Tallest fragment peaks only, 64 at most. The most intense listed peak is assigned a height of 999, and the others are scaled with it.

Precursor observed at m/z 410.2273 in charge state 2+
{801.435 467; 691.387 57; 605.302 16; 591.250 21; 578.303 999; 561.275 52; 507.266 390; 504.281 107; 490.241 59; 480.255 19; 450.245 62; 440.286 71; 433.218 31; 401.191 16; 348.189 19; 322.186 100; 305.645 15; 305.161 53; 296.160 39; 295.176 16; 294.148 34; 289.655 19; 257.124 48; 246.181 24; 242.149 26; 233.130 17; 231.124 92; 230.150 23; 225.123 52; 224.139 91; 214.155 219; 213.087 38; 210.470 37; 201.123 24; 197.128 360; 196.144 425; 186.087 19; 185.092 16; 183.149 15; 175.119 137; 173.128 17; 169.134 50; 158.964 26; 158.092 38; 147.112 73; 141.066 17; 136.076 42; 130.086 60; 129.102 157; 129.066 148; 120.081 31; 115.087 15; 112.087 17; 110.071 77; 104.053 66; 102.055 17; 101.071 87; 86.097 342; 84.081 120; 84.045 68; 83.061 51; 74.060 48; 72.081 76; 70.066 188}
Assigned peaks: 175.119: y1, 322.186: y2, 450.245: y3, 507.266: y4, 578.303: y5, 289.655: y5^2+, 691.387: y6, 242.149: b2, 158.092: y1-NH3, 305.161: y2-NH3, 433.218: y3-NH3, 490.241: y4-NH3, 561.275: y5-NH3, 224.139: b2-H2O, 225.123: b2-NH3, 295.176: b3-H2O, 296.160: b3-NH3, 480.255: b5-H2O, 101.071: a1, 214.155: a2, 129.066: int AG, 186.087: int GQ, 257.124: int AGQ, 84.045: imm Q-NH3, 86.097: imm L/I, 112.087: imm R-NH3, 120.081: imm F
Top hit: QIAGQFR [99%]
Modifications: none | Molecular formula: C36H58N12O10 | Cleavages seen: 6 of 6 | Protein's organism: Nitrososphaera viennensis | Order taken from the database: none

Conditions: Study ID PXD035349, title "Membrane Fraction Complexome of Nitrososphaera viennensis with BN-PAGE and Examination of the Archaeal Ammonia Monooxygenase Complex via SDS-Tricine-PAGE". Derived from Nitrososphaera viennensis EN76. Experimental condition: strain: EN76; material: membrane fraction; medium: freshwater medium with ammonium chloride and pyruvate; setting: continuous bioreactor culture; extract: n-dodecyl-beta-D-maltoside solubilised membrane proteins, gel bands. Protease used: trypsin. Instrument: Q Exactive HF. The software merged each recognised isotope cluster into one peak at charge 1.